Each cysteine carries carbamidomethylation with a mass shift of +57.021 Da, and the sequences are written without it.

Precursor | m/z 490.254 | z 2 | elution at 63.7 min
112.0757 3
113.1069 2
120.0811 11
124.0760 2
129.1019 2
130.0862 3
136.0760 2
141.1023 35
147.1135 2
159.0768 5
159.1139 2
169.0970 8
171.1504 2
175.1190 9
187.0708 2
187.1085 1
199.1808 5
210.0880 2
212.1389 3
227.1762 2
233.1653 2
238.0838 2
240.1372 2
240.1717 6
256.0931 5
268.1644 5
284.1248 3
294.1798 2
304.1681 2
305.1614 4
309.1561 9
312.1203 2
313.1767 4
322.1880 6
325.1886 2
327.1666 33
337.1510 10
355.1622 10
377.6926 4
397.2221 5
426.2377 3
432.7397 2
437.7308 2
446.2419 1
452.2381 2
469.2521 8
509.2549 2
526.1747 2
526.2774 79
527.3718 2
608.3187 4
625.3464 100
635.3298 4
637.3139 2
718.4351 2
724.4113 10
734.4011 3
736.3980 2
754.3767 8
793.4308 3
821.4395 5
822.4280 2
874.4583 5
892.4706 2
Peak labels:
120.0811,immonium F
141.1023,int S(-18.01)V-CO
159.0768,a2
169.0970,int S(-18.01)V
175.1190,y1
187.0708,b2
238.0838,b3-H2O
256.0931,b3
268.1644,int S(-18.01)VV
304.1681,int VGF
305.1614,y2-NH3
313.1767,y5²⁺
322.1880,y2
325.1886,int S(-18.01)VVG
327.1666,a4
337.1510,b4-H2O
355.1622,b4
397.2221,y7²⁺
432.7397,y8²⁺
469.2521,y3
509.2549,y4-NH3
526.2774,y4
608.3187,y5-NH3
625.3464,y5
724.4113,y6
793.4308,y7
Match: DAS(-18.01)VVGFFR
Confidence: probable
Calculated monoisotopic mass: 978.4923 Da
Intensity explained: 77%
Bonds covered: 8 of 8
Source protein: Protein disulfide-isomerase A3 (Pdia3, P27773)
Species: Mus musculus
Observed mass: 978.493 Da

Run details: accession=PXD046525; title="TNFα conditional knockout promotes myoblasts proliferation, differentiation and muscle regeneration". Biological source: Mus musculus. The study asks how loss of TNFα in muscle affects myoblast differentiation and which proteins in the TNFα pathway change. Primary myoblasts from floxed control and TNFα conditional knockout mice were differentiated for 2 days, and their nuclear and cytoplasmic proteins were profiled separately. Experimental condition: material: primary myoblasts; genotype: floxed control (Tnf flox); time: 2 days differentiation; extract: cytoplasmic protein fraction. Proteins were digested with trypsin. Precursors were fragmented using HCD; instrument: Orbitrap Exploris 480.